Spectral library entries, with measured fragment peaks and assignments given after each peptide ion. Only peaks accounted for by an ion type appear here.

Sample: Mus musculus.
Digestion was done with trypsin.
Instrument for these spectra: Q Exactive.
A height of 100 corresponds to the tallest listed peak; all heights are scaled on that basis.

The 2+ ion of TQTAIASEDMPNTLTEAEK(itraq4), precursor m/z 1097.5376
145.109 4 whole tag
173.092 8 int. TA
212.103 10 b2-H2O
230.114 45 b2
283.141 6 int. QTA-H2O
286.177 11 int. TAI
291.215 20 y1
301.151 3 int. QTA
313.151 31 b3-H2O
331.161 20 b3
332.110 3 int. SED
357.214 5 int. TAIA
384.189 45 b4-H2O
402.199 29 b4
402.247 3 y2-H2O
403.147 4 int. ASED
420.258 14 y2
426.235 4 int. PNTL
487.287 4 a5
491.296 29 y3
497.272 9 b5-H2O
515.283 9 b5
568.310 6 b6-H2O
620.338 16 y4
721.386 36 y5
834.470 13 y6
935.519 10 y7
1049.561 6 y8
1128.599 8 y9-H2O
1146.613 100 y9
1277.656 27 y10
1392.680 15 y11
1521.720 7 y12
1608.758 22 y13
1679.793 24 y14
ID confidence: high

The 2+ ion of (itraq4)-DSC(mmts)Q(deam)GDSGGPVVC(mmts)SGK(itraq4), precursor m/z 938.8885
145.109 39 whole tag
169.133 21 int. PV-CO
197.129 11 int. PV
212.103 8 int. GGP
254.150 6 int. GPV
260.136 73 b1
291.214 71 y1
319.173 9 a2
347.168 29 b2
348.237 54 y2
435.268 58 y3
468.171 32 a3
496.166 23 b3
566.255 6 y4-H2O
584.266 100 y4
597.214 18 a4
625.208 37 b4
682.230 22 b5
683.334 64 y5
779.245 10 b6-H2O
797.257 66 b6
866.278 7 b7-H2O
879.454 27 y7
884.289 10 b7
923.298 8 b8-H2O
936.478 14 y8
941.311 15 b8
980.320 11 b9-H2O
993.499 12 y9
998.332 45 b9
1080.531 17 y10
1095.384 8 b10
1166.455 9 a11
1194.448 6 b11
ID confidence: high

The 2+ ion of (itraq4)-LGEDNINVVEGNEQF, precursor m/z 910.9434
101.071 4 Imm-Q
102.055 6 Imm-E
120.081 12 Imm-F
145.109 8 whole tag
166.087 15 y1
172.072 10 int. GN
186.124 3 int. NV-CO
201.124 5 int. VE-CO
214.119 3 int. NV
226.082 9 int. NE-H2O
229.119 7 int. VE
230.198 3 a1
240.098 13 int. EQ-H2O
244.093 7 int. NE
258.109 6 int. EQ
258.193 7 b1
276.134 34 y2-H2O
277.118 25 y2-NH3
283.104 18 int. EGN-H2O
294.145 3 y2
301.114 13 int. EGN
315.215 2 b2
416.263 6 a3
430.158 5 int. EGNE
444.258 20 b3
541.274 3 b4-H2O
559.285 53 b4
645.333 6 a5
655.317 5 b5-H2O
656.301 7 b5-NH3
673.328 100 b5
758.417 20 a6
786.413 38 b6
872.458 8 a7
882.444 4 b7-H2O
883.430 11 b7-NH3
900.456 74 b7
971.528 5 a8
982.497 3 b8-NH3
999.524 22 b8
ID confidence: high